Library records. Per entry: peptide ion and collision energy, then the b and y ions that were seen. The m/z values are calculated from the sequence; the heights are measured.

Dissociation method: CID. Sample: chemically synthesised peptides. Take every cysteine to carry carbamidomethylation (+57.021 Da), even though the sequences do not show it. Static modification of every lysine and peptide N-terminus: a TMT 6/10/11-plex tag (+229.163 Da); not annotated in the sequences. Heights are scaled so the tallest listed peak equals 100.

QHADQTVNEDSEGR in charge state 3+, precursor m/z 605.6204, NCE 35
232.140[9] (y2)
248.147[9] (b2++)
283.666[5] (b3++)
341.180[27] (b4++)
358.229[4] (b1)
361.183[3] (y3)
403.667[4] (y7++)
405.209[41] (b5++)
448.215[33] (y4)
453.202[3] (y8++)
455.733[39] (b6++)
495.288[16] (b2)
503.725[3] (y9++)
505.267[13] (b7++)
562.288[31] (b8++)
563.242[27] (y5)
566.325[8] (b3)
567.755[7] (y10++)
626.810[16] (b9++)
660.787[3] (y12++)
681.352[15] (b4)
684.323[17] (b10++)
692.285[16] (y6)
727.839[7] (b11++)
729.316[3] (y13++)
792.360[8] (b12++)
806.328[100] (y7)
809.410[5] (b5)
820.871[4] (b13++)
905.396[20] (y8)
910.458[3] (b6)
1006.444[12] (y9)
1009.526[4] (b7)
1134.502[4] (y10)
1249.529[1] (y11)

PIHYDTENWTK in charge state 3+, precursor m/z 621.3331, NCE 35
289.187[6] (b3++)
332.205[1] (y3++)
370.718[6] (b4++)
376.276[28] (y1)
389.226[1] (y4++)
428.232[34] (b5++)
440.307[7] (b2)
477.323[90] (y2)
478.756[26] (b6++)
504.272[1] (y6++)
543.277[30] (b7++)
577.366[20] (b3)
600.298[100] (b8++)
643.317[2] (y8++)
663.403[37] (y3)
693.338[69] (b9++)
711.846[2] (y9++)
740.429[4] (b4)
743.862[8] (b10++)
777.446[25] (y4)
855.456[10] (b5)
906.488[5] (y5)
956.504[2] (b6)
1007.536[4] (y6)
1085.547[6] (b7)
1122.563[2] (y7)
1199.589[3] (b8)

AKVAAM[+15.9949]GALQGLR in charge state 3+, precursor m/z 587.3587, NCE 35
175.119[8] (y1)
301.207[10] (b1)
329.736[22] (b2++)
345.224[5] (y3)
379.270[48] (b3++)
414.789[100] (b4++)
431.234[3] (y8++)
450.308[81] (b5++)
466.753[4] (y9++)
473.283[12] (y4)
502.271[1] (y10++)
523.825[32] (b6++)
552.336[42] (b7++)
644.397[30] (b9++)
657.404[9] (y6)
658.465[4] (b2)
708.426[32] (b10++)
714.426[35] (y7)
730.434[20] (y12++)
736.937[35] (b11++)
757.534[8] (b3)
793.479[22] (b12++)
828.571[2] (b4)
861.461[11] (y8)
899.608[4] (b5)
932.498[14] (y9)
1003.535[9] (y10)
1102.604[2] (y11)
1103.665[2] (b7)

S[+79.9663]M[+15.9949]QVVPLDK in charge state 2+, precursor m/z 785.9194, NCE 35
376.276[92] (y1)
397.169[6] (b1)
491.303[6] (y2)
544.204[2] (b2)
604.387[1] (y3)
672.263[5] (b3)
701.440[100] (y4)
771.331[20] (b4)
800.508[30] (y5)
870.399[62] (b5)
899.576[7] (y6)
1027.635[5] (y7)
1080.536[4] (b7)
1174.670[5] (y8)
1195.563[27] (b8)

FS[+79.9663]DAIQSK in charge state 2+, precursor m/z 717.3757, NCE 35
376.276[32] (y1)
377.239[16] (b1)
388.247[3] (y5++)
445.761[5] (y6++)
463.308[27] (y2)
544.237[9] (b2)
591.366[35] (y3)
659.264[100] (b3)
704.450[22] (y4)
730.301[10] (b4)
775.488[93] (y5)
843.385[22] (b5)
890.514[40] (y6)
971.444[10] (b6)
1057.513[6] (y7)
1058.476[8] (b7)